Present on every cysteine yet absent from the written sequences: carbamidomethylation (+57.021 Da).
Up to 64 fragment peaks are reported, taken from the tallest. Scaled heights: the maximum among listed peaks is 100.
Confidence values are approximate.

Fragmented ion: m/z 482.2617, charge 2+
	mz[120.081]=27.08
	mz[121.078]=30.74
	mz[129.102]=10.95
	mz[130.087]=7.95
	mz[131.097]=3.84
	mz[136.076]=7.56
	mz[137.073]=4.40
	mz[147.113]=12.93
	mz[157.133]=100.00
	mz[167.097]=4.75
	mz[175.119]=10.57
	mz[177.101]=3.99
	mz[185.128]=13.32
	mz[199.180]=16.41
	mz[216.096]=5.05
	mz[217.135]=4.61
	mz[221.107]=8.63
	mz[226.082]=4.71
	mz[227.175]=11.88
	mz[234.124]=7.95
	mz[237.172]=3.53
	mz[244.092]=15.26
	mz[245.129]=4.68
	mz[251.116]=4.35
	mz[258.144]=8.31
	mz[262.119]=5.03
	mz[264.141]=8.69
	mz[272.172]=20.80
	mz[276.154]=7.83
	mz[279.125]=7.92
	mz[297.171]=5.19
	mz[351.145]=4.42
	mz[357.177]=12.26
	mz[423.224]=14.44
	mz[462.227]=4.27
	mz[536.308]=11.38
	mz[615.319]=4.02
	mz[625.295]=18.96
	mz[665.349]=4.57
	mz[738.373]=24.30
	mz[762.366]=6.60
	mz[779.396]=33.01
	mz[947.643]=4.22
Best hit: AINEIFEK [confident, 99%]
PTMs: none | Monoisotopic mass: 962.5073 Da | Precursor mass error: +1.6 ppm | Share of listed intensity explained: 56% | Peptide ends: one end was not made by the enzyme
Peak labels: Imm-F 120.081, y1-H2O 129.102, y1-NH3 130.087, y1 147.113, a2 157.133, b2 185.128, internal NE-CO 216.096, internal NE-H2O 226.082, internal NE 244.092, y2-H2O 258.144, y2 276.154, internal INE 357.177, y3 423.224, y4 536.308, y5 665.349, y6-NH3 762.366, y6 779.396

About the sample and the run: This one is from Physcomitrium patens. Cleavage enzyme: trypsin. Acquired on Q Exactive with HCD.